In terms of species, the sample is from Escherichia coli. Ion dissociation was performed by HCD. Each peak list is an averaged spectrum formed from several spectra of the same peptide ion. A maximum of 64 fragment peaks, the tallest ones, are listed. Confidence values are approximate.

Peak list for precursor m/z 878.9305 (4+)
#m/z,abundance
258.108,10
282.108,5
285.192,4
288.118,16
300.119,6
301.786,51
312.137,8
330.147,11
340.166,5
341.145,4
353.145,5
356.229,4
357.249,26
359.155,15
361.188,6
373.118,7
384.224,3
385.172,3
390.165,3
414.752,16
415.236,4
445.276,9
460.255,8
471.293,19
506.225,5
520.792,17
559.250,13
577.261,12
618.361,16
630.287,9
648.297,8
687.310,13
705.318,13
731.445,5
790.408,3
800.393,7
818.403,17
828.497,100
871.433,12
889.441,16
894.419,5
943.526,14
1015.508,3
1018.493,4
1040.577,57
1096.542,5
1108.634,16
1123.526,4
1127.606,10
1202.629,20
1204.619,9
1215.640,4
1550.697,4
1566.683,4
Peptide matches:
1. TGEAFAAGLAPDC[+57.0215]AITVHTQADTSSPDPLFNPLK: 90%
Chemical formula: C154H238N40O52S
Monoisotopic mass: 3511.6929 Da
Protein: Phytase AppA (appA, P07102)
Order not shown by the fragments: T1-E3, P11-S24, P32-K34
Explained peaks: 357.25 (y3) | 471.29 (y4) | 618.36 (y5) | 731.45 (y6) | 828.50 (y7) | 414.75 (y7(2+)) | 943.53 (y8) | 1040.58 (y9) | 520.79 (y9(2+)) | 1127.61 (y10) | 288.12 (b3) | 359.16 (b4) | 506.23 (b5) | 577.26 (b6) | 648.30 (b7) | 705.32 (b8) | 818.40 (b9) | 889.44 (b10) | 341.15 (b4-H2O) | 559.25 (b6-H2O) | 630.29 (b7-H2O) | 687.31 (b8-H2O) | 800.39 (b9-H2O) | 871.43 (b10-H2O) | 790.41 (a9) | 258.11 (int. GEA) | 282.11 (int. SPD-H2O) | 300.12 (int. SPD) | 361.19 (int. AFAA) | 373.12 (int. PDC[+57.0215])